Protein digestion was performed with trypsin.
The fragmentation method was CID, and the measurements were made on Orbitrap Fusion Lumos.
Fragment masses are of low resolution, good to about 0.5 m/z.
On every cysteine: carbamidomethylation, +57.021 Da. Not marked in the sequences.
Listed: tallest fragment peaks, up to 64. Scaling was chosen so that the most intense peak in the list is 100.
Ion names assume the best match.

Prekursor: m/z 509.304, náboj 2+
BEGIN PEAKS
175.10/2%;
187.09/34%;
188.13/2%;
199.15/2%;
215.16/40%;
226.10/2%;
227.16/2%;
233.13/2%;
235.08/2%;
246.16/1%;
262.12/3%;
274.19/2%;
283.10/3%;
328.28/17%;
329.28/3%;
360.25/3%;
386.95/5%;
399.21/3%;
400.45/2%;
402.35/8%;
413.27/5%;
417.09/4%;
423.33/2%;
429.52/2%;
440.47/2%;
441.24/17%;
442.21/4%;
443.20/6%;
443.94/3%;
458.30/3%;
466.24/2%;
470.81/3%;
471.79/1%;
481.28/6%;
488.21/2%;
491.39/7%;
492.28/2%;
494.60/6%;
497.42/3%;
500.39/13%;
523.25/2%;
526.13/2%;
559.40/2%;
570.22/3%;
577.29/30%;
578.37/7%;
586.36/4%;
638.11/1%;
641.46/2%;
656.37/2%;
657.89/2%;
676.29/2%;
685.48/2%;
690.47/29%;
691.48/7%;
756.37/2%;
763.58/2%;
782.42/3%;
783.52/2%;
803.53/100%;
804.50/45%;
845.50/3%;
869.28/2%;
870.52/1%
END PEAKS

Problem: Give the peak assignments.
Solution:
a2: 187.09
b2: 215.16
y2: 262.12
b3: 328.28
y7^2+: 402.35
b4: 441.24
b4 isotope: 442.21
y4-H2O: 488.21
p-H2O^2+: 500.39
y5: 577.29
y5 isotope: 578.37
y6: 690.47
y6 isotope: 691.48
y7: 803.53
y7 isotope: 804.50

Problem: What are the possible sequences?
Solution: TILIAPFDK
Probability correct: 99%